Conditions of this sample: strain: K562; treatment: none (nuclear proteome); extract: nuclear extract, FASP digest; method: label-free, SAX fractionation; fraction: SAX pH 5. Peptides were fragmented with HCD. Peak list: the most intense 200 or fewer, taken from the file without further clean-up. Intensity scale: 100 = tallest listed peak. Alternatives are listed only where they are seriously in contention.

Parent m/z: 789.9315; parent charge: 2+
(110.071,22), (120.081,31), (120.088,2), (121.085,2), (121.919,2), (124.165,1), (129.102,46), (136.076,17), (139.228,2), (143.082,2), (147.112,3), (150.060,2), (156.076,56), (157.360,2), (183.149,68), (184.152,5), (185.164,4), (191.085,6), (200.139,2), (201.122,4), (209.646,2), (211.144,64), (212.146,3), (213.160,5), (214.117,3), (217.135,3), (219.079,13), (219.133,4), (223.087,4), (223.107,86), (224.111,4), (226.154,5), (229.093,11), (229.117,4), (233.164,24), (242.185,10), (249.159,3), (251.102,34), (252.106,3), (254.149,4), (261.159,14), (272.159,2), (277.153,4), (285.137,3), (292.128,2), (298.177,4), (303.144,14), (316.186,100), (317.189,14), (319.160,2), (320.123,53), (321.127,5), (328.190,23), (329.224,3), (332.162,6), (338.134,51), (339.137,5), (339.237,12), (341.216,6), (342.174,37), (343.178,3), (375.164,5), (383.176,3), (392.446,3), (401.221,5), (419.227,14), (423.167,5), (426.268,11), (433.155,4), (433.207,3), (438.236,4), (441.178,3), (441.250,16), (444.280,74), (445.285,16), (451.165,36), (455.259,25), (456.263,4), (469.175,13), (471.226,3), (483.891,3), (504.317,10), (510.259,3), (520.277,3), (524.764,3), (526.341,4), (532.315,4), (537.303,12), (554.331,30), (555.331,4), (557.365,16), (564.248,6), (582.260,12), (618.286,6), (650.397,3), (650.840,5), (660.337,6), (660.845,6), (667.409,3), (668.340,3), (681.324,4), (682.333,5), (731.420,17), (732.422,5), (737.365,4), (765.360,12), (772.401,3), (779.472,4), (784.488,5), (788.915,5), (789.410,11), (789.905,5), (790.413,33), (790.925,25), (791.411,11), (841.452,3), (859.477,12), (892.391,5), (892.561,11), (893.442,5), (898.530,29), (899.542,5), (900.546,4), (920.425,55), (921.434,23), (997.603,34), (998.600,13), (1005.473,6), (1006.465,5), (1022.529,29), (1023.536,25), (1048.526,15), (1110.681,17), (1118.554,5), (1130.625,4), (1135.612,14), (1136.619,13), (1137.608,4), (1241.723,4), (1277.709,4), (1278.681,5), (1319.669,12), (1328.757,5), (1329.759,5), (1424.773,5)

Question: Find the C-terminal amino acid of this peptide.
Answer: Serine [S].

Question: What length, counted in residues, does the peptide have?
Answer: A total of 14 residues.

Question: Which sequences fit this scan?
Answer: SYSMIVNNLLKPIS (high, 99%)

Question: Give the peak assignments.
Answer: 136.076 is immonium Y | 183.149 is PI-CO internal | 184.152 is PI-CO internal 13C | 185.164 is IV-CO internal | 191.085 is SM-CO internal | 201.122 is y2-H2O | 211.144 is PI internal | 212.146 is PI internal 13C | 213.160 is IV internal | 214.117 is VN internal | 219.079 is SM internal | 219.133 is y2 | 223.107 is a2 | 224.111 is a2 13C | 226.154 is KP internal | 229.093 is NN internal | 242.185 is LK internal | 251.102 is b2 | 252.106 is b2 13C | 298.177 is y3-H2O | 316.186 is y3 | 317.189 is y3 13C | 320.123 is b3-H2O | 321.127 is b3-H2O 13C | 332.162 is SMI internal | 338.134 is b3 | 339.137 is b3 13C | 339.237 is LKP internal | 341.216 is NLL internal | 342.174 is NNL internal | 343.178 is NNL internal 13C | 426.268 is y4-H2O | 441.178 is a4 | 444.280 is y4 | 445.285 is y4 13C | 451.165 is b4-H2O | 455.259 is NNLL internal | 456.263 is NNLL internal 13C | 469.175 is b4 | 557.365 is y5 | 564.248 is b5-H2O | 582.260 is b5 | 681.324 is b6 | 784.488 is y7 | 892.391 is b8-NH3 | 898.530 is y8 | 997.603 is y9 | 998.600 is y9 13C | 1005.473 is b9-NH3 | 1110.681 is y10 | 1118.554 is b10-NH3 | 1241.723 is y11 | 1328.757 is y12 | 1329.759 is y12 13C

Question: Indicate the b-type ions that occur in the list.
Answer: b2, b3, b4, b5 and b6.